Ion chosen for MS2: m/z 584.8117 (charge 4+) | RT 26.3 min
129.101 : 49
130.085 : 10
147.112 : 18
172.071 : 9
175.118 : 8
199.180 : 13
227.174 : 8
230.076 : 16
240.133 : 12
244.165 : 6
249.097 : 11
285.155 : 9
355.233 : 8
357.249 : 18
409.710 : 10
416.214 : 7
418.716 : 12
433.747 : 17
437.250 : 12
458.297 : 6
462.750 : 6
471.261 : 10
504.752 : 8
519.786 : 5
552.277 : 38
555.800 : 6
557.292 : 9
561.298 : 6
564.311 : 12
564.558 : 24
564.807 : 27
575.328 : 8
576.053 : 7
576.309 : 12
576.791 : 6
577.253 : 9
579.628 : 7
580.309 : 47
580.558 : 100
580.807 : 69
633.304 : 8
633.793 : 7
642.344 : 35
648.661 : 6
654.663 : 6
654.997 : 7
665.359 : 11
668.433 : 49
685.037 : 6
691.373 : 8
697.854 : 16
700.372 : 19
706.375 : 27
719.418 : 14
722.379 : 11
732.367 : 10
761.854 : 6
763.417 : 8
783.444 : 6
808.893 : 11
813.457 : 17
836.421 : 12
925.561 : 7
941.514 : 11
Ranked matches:
- QHEM[Oxidation]KTQAAELQEKPLTPLK | 0.90
Chemical formula: C101H170N28O33S
Calculated monoisotopic mass: 2335.2206 Da
Precursor mass error: -1.2 ppm
Protein's organism: Saccharomyces cerevisiae
Observed mass: 2335.218 Da
Annotated peaks:
129.101 : 49 (y1-H2O)
130.085 : 10 (y1-NH3)
147.112 : 18 (y1)
172.071 : 9 (?)
175.118 : 8 (?)
199.180 : 13 (?)
227.174 : 8 (?)
230.076 : 16 (?)
240.133 : 12 (?)
244.165 : 6 (?)
249.097 : 11 (b2-NH3)
285.155 : 9 (?)
355.233 : 8 (?)
357.249 : 18 (y3)
409.710 : 10 (?)
416.214 : 7 (?)
418.716 : 12 (?)
433.747 : 17 (?)
437.250 : 12 (?)
458.297 : 6 (y4)
462.750 : 6 (?)
471.261 : 10 (?)
504.752 : 8 (?)
519.786 : 5 (?)
552.277 : 38 (?)
555.800 : 6 (?)
557.292 : 9 (?)
561.298 : 6 (?)
564.311 : 12 (?)
564.558 : 24 (?)
564.807 : 27 (?)
575.328 : 8 (?)
576.053 : 7 (?)
576.309 : 12 (?)
576.791 : 6 (?)
577.253 : 9 (b10-NH3²⁺)
579.628 : 7 (?)
580.309 : 47 (prec-H2O⁴⁺)
580.558 : 100 (prec-NH3⁴⁺)
580.807 : 69 (prec-NH3⁴⁺+i)
633.304 : 8 (b11-H2O²⁺)
633.793 : 7 (b11-NH3²⁺)
642.344 : 35 (?)
648.661 : 6 (?)
654.663 : 6 (?)
654.997 : 7 (?)
665.359 : 11 (?)
668.433 : 49 (y6)
685.037 : 6 (?)
691.373 : 8 (?)
697.854 : 16 (?)
700.372 : 19 (?)
706.375 : 27 (?)
719.418 : 14 (y13²⁺)
722.379 : 11 (?)
732.367 : 10 (?)
761.854 : 6 (b13-H2O²⁺)
763.417 : 8 (?)
783.444 : 6 (y14²⁺)
808.893 : 11 (?)
813.457 : 17 (?)
836.421 : 12 (?)
925.561 : 7 (y8)
941.514 : 11 (?)

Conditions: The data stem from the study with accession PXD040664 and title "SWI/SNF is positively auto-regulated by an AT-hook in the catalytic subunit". This one is from Saccharomyces cerevisiae. The sample: material: purified SWI/SNF complex bound to nucleosomes; treatment: BS3 crosslinking; dose: 115 uM BS3; time: 2 h crosslinking. Enzyme: trypsin. Fragmentation was carried out by HCD, with LTQ Orbitrap Elite as the instrument.